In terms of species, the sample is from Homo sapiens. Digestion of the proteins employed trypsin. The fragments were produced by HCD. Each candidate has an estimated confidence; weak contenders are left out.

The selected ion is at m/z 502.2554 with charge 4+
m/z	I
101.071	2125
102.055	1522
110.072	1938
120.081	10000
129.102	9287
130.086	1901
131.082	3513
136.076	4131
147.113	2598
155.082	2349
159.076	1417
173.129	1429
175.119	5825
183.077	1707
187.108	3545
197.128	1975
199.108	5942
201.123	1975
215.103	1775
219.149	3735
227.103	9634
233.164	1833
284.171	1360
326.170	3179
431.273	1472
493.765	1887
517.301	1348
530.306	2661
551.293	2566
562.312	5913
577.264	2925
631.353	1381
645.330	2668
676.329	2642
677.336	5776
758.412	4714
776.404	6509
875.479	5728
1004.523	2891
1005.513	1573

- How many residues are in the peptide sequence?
  Its length is 18 residues.

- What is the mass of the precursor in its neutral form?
  2004.992 Da, from (m/z − 1.00728) × 4.

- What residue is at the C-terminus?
  Arginine, symbol R.

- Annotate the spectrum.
  120.081 = immonium F, 227.103 = int(PE), 776.404 = y6, 199.108 = int(PE-CO), 562.312 = y4, 175.119 = y1, 677.336 = y5, 875.479 = y7, 187.108 = int(VD-CO), 131.082 = int(AS-CO), 326.170 = int(PEV), 577.264 = b5, 1004.523 = y8, 676.329 = b6, 551.293 = y9++, 101.071 = immonium Q, 493.765 = y8-H2O++, 215.103 = int(VD), 102.055 = immonium E, 431.273 = y3, 159.076 = int(AS)

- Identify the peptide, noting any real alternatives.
  KFDEGVASAPEVVDMQKR (confident)

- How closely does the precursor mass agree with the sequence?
  We calculate m/z 502.2557, so the error is -0.7 ppm.

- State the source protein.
  Activating signal cointegrator 1 complex subunit 2 (ASCC2, Q9H1I8), residues 101 to 118.

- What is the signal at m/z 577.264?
  m/z 577.264: b5, the first 5 residues (KFDEG), charge 1+.

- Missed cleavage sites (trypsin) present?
  Total missed: 2 (after K1 and K17).